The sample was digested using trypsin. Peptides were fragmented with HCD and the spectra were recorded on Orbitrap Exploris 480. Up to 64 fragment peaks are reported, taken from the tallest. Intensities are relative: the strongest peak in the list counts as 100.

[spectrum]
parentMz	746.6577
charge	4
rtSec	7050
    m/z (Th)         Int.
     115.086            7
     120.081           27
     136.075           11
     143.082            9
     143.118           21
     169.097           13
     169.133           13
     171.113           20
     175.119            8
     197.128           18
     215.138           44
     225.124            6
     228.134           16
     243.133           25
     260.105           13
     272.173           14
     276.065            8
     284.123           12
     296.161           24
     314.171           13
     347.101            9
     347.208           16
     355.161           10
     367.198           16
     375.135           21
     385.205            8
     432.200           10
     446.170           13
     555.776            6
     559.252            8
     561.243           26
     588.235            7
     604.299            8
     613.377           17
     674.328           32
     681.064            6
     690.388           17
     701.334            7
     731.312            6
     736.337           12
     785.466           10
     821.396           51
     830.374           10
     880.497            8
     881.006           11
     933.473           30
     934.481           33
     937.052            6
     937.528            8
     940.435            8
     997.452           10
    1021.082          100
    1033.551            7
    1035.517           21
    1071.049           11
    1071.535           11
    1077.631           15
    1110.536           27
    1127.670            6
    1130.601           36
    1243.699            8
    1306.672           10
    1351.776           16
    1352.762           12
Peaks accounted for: y1+ 175.12; y5+ 613.38; y7+ 785.47; y12+ 1351.78; y16++ 880.50; y17++ 937.05; y19++ 1021.08; y19+++ 681.06; y20++ 1077.63; b2+ 243.13; b3+ 314.17; b4+ 385.21; b7+ 731.31; b8+ 830.37; b2-H2O+ 225.12; b3-H2O+ 296.16; b4-H2O+ 367.20; a2+ 215.14; internal ADC[+57.0215] 347.10; internal DC[+57.0215]V 375.14; internal ADC[+57.0215]V 446.17; y16++ isotope 881.01
Potential peptides:
1. EIAAADC[+57.0215]VIPAIASLHPQDLLTAPVNKR | 90%
Modified residues: carbamidomethylation on C7; Formula: C131H219N37O40S; Precursor error: +1.9 ppm; Matched intensity: 38%; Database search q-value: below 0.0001; Stretches of unproven order: E1-I2, A5-C7, P10-A11, A13-H16, P17-L21, T22-A23, P24-K27
Likely interfering peptide: VAGFPQEHMLPVLFIEC[+57.0215]PR (3+), giving b2+ 171.11; b3+ 228.13; y2+ 272.17; y3+ 432.20; y4+ 561.24; y5+ 674.33; y6+ 821.40; y7+ 934.48; y8+ 1033.55; y9+ 1130.60; y10+ 1243.70; b12+ 1306.67